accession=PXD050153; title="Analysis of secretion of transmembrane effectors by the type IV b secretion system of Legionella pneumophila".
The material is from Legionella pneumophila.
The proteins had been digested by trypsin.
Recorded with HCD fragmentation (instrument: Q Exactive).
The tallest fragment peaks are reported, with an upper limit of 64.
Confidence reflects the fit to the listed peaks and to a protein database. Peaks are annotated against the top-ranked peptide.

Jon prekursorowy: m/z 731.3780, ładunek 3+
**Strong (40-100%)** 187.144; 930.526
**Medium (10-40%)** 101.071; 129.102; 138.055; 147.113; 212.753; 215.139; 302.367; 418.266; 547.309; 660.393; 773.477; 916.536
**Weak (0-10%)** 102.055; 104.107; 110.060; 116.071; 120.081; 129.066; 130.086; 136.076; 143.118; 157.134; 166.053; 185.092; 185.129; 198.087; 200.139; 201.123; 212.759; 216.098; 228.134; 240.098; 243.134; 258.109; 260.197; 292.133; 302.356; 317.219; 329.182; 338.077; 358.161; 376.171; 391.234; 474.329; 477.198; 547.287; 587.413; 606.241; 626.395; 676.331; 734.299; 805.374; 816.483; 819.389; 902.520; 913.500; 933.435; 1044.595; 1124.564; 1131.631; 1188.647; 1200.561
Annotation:
147.11: y1 +K
260.20: y2 +I
317.22: y3 +G
418.27: y4 +T
547.31: y5 +E
660.39: y6 +L
773.48: y7 +L
916.54: y8 +E(+14.02)
1044.60: y9 +Q
1131.63: y10 +S
1188.65: y11 +G
200.14: b2 +KA
547.29: b5 +PSY
676.33: b6 +E
805.37: b7 +E
933.44: b8 +Q
129.10: y1-H2O
130.09: y1-NH3
201.12: y4-NH3^2
198.09: int. AGS-H2O
216.10: int. AGS
477.20: int. PSYE
606.24: int. PSYEE
734.30: int. PSYEEQ
101.07: immonium Q
102.06: immonium E
136.08: immonium Y
Potential peptides:
#1 KAPSYEEQAGSQE(+14.02)LLETGIK - 90%
Monoisotopic mass: 2191.1008 Da
Precursor error: +5.2 ppm
Matched intensity: 37%
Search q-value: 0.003
Source protein: ATP synthase subunit beta (atpD, Q5ZRA1)
Observed mass: 2191.112 Da
Order not shown by the fragments: K1-A2, P3-Y5